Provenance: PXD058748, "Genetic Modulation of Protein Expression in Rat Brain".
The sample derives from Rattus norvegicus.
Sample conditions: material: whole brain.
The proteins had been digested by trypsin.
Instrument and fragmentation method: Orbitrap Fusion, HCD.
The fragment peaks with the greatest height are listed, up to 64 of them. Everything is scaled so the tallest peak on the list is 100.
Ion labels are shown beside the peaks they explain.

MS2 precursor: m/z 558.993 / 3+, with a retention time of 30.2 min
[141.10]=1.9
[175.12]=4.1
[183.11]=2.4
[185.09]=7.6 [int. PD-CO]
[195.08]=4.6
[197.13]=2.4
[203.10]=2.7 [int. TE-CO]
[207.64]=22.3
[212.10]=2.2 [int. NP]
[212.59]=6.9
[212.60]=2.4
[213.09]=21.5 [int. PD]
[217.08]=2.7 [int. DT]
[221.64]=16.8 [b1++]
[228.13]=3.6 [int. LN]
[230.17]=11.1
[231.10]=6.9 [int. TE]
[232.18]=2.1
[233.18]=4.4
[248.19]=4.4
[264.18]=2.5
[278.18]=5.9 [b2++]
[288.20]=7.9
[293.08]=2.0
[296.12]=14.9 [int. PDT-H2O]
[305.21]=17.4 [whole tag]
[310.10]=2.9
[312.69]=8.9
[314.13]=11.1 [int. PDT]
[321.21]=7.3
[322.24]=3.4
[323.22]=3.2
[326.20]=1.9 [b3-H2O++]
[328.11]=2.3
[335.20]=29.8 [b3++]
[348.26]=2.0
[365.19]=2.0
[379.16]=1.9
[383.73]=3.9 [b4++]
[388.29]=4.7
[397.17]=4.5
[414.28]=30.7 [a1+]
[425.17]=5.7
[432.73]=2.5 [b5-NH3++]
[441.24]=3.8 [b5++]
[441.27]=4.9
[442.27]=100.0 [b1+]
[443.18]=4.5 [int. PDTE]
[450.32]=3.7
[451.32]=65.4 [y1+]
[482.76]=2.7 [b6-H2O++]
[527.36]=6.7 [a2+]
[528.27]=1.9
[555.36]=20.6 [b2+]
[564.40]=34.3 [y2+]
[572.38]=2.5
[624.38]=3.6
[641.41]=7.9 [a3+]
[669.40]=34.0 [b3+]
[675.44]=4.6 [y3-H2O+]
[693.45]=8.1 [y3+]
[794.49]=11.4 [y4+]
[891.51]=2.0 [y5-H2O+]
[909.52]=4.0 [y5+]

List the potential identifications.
{"(+304.21)-HLNPDTELK(+304.21)": "99%"}

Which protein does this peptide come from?
Ribosome quality control complex subunit TCF25 (Tcf25, A0A8I6ASZ5), residues 185 to 193; it is shared, with other genes numbering 1.